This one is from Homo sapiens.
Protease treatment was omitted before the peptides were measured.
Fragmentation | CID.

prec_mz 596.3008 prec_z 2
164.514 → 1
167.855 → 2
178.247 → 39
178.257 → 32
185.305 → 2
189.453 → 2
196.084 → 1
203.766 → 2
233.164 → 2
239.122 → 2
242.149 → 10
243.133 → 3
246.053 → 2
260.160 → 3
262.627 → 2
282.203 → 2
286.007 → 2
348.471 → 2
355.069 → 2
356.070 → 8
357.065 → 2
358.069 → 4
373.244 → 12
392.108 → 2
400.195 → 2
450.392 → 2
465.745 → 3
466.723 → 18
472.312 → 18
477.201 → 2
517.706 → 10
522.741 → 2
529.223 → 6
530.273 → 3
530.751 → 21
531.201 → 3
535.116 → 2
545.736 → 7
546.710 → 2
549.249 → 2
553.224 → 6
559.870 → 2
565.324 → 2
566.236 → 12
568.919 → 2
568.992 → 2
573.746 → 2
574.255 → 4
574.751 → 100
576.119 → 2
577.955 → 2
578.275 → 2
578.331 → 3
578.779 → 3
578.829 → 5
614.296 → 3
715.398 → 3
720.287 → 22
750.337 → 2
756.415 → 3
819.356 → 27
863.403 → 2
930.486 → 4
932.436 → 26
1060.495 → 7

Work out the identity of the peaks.
y2 260.16, y3 373.24, y4 472.31, y6 715.40, b4 477.20, b6 720.29, b7 819.36, b8 932.44, b9 1060.50, y2-H2O 242.15, y2-NH3 243.13

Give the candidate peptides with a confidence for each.
SLM[Oxidation]EDQVLQL, probability 99%

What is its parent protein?
Bifunctional 3'-5' exonuclease/ATP-dependent helicase WRN (WRN, Q14191), residues 600 to 609.

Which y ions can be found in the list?
y2, y3, y4 and y6.

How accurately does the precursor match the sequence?
Since the calculated m/z is 596.2999, the error works out to +1.5 ppm.

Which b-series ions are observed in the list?
b4, b6, b7, b8 and b9.